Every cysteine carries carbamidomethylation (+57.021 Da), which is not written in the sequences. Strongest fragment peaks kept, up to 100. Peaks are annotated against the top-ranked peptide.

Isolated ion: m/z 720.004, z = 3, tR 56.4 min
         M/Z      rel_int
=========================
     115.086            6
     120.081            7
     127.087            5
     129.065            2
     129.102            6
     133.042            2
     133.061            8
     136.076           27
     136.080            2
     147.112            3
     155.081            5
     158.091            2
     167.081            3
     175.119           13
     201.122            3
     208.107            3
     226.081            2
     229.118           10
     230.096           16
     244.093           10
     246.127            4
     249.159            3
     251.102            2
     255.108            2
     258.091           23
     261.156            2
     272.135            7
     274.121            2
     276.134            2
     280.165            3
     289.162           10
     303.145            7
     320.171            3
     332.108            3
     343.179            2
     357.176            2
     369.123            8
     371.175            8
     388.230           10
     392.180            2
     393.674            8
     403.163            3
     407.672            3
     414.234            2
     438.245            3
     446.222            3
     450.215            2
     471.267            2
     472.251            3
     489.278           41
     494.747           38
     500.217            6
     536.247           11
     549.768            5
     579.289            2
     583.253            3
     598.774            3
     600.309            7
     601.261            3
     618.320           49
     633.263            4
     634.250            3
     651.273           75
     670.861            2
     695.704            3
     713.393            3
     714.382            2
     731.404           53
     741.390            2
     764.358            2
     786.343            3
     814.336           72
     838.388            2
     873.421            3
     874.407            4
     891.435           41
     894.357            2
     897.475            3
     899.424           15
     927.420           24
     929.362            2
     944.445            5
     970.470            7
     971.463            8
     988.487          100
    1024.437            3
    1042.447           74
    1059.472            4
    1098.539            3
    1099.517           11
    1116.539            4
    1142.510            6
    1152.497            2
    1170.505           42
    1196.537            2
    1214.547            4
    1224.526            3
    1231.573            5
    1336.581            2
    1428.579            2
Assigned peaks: 133.042: immonium C(cam) | 136.076: immonium Y | 158.091: y1-17 | 175.119: y1 | 201.122: int. TV | 229.118: int. LD | 230.096: int. PC-28 | 244.093: int. DQ | 246.127: int. CL-28 | 258.091: int. PC | 272.135: y2-17 | 274.121: int. CL | 289.162: y2 | 303.145: b2-17 | 320.171: b2 | 332.108: int. TDD | 357.176: int. LDQ | 371.175: int. PCL | 388.230: y3 | 392.180: int. DYL | 403.163: int. CLE | 407.672: b6(2+) | 446.222: y7(2+) | 471.267: y4-18 | 472.251: y4-17 | 489.278: y4 | 494.747: y8(2+) | 500.217: int. PCLE | 536.247: b4 | 549.768: y9-18(2+) | 600.309: y5-18 | 601.261: int. PCLET | 618.320: y5 | 633.263: b5-18 | 634.250: b5-17 | 651.273: b5 | 713.393: y6-18 | 714.382: y6-17 | 731.404: y6 | 786.343: a6 | 814.336: b6 | 873.421: y7-18 | 874.407: y7-17 | 891.435: y7 | 899.424: a7 | 927.420: b7 | 970.470: y8-18 | 971.463: y8-17 | 988.487: y8 | 1024.437: b8-18 | 1042.447: b8 | 1098.539: y9-18 | 1099.517: y9-17 | 1116.539: y9 | 1142.510: a9 | 1152.497: b9-18 | 1170.505: b9 | 1214.547: y10-17 | 1231.573: y10
Sequence: YRTDDYLDQPCLETVNR 99%
Mods: only the fixed ones | Molecular formula: C91H140N26O33S | Monoisotopic mass: 2156.9797 Da | Protein: Rab GDP dissociation inhibitor alpha (GDI1, P31150) | Residues: 192-208 | Taxon: Homo sapiens | Observed mass: 2156.990 Da

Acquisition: The sample was taken from Homo sapiens. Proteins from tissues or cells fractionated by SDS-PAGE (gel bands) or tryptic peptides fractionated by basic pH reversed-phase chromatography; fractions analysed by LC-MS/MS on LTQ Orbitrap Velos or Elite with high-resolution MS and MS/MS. Fragment ions were generated by HCD.